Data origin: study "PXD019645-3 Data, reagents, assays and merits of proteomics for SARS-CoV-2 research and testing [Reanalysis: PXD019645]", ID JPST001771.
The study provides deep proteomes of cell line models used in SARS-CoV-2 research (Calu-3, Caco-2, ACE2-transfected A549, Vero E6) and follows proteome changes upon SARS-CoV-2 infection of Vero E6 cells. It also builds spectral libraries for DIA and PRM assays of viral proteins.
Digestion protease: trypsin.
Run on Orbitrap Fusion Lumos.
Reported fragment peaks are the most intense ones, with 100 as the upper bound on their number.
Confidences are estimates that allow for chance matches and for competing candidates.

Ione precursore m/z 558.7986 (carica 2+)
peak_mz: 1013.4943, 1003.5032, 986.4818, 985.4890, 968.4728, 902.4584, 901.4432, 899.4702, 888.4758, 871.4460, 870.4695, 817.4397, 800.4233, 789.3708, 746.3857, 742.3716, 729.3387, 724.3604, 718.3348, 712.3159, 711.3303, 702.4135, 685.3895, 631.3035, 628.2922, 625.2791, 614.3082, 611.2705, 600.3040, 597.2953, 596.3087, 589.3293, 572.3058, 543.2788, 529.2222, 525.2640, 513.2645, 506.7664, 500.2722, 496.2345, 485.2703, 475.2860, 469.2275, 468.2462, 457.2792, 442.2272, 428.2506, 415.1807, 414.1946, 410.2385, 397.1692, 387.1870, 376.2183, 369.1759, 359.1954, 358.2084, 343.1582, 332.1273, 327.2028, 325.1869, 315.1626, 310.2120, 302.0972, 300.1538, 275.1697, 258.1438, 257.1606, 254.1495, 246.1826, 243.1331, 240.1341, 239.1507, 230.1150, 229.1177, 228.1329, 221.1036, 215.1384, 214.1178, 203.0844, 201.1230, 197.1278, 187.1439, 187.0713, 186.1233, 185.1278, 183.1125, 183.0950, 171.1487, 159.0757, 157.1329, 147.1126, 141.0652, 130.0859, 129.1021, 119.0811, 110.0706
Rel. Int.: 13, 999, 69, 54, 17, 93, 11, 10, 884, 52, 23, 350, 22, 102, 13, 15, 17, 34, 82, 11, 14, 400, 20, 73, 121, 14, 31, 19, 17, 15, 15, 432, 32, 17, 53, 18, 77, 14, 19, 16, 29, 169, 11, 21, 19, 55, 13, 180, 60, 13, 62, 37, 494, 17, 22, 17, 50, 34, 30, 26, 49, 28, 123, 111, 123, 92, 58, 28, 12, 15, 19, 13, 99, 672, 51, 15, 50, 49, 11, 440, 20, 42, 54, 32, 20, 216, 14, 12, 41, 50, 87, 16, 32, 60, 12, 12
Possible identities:
* IDADINVTQK 99%
Mods: none
Formula: C47H81N13O18
Theoretical neutral mass: 1115.5823 Da
Share of listed intensity explained: 79%
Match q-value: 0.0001
Order taken from the database: none
What each peak is: y9 1003.50; y8 888.48; b2 229.12; y3 376.22; a2 201.12; y5 589.33; y6 702.41; y7 817.44; b4 415.18; y4 475.29; internal-DAD 302.10; y2 275.17; b3 300.15; internal-TQ 230.12; y2-NH3 258.14; y1 147.11; y9-NH3 986.48; b4-H2O 397.17; y1-H2O 129.10; internal-ADIN 414.19; y2-H2O 257.16; internal-DINV 442.23; internal-DA 187.07; y9-H2O 985.49; y8-NH3 871.45; internal-IN 228.13; internal-DIN 343.16; internal-NV 214.12; internal-DA-CO 159.08; a4 387.19; y1-NH3 130.09; y5-NH3 572.31; internal-NV-CO 186.12; internal-INV 327.20; y8-H2O 870.47; y3-NH3 359.20; y6-NH3 685.39; y4-H2O 457.28; y3-H2O 358.21; b6-NH3 625.28; internal-INVT 428.25